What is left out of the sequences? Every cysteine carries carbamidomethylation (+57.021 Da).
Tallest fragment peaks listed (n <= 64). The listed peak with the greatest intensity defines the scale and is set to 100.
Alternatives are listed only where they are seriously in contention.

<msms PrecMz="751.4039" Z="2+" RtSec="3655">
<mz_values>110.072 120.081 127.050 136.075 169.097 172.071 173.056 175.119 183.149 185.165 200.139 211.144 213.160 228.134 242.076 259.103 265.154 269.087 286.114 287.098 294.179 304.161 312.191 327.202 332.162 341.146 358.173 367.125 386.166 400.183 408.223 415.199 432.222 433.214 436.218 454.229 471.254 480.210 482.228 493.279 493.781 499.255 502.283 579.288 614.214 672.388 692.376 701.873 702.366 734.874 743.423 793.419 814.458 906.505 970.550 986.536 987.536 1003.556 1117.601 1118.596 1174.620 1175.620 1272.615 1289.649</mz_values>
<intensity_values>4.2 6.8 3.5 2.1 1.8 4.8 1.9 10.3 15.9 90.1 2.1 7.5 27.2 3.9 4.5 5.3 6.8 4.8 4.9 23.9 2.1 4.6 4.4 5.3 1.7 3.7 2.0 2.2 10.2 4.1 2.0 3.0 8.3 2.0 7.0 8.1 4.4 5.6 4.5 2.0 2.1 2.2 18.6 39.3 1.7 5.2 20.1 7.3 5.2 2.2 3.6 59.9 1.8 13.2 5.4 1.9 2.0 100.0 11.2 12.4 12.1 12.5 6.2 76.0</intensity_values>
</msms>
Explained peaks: F immonium = 120.081 | internal GN = 172.071 | internal N[+0.9840]G = 173.056 | y1 = 175.119 | internal PI-CO = 183.149 | a2 = 185.165 | internal PI = 211.144 | b2 = 213.160 | internal N[+0.9840]GN = 287.098 | internal PIT-H2O = 294.179 | y2 = 304.161 | internal PIT = 312.191 | internal IN[+0.9840]GN = 400.183 | y3-NH3 = 415.199 | y3 = 432.222 | a5 = 471.254 | b5-NH3 = 482.228 | y8-H2O++ = 493.279 | y8-H2O++ isotope = 493.781 | b5 = 499.255 | y8++ = 502.283 | y4 = 579.288 | y5 = 692.376 | y12++ = 701.873 | y6 = 793.419 | y7 = 906.505 | y8-NH3 = 986.536 | y8-NH3 isotope = 987.536 | y8 = 1003.556 | y9 = 1117.601 | y9 isotope = 1118.596 | y10 = 1174.620 | y10 isotope = 1175.620 | y11-NH3 = 1272.615 | y11 = 1289.649
Candidates, best first: {"VIN[+0.9840]GNPITIFQER": "75%", "VINGN[+0.9840]PITIFQER": "20%"}
Too few site-determining ions to place the modification firmly.
Species: Homo sapiens

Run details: The sample material stems from Homo sapiens. Conditions of this sample: run type: fraction series; material: primary fibroblasts, quiescent; genotype: mixed 1:1: Atg5 knockout and wild type with vector; method: SILAC 13C6 Arg/Lys heavy (wild type) vs light (Atg5-/-), high-pH fractionation, Q Exactive; silac mix: heavy wild type plus vector, light Atg5-/-; fraction: fraction 8. Precursor fragmentation: HCD.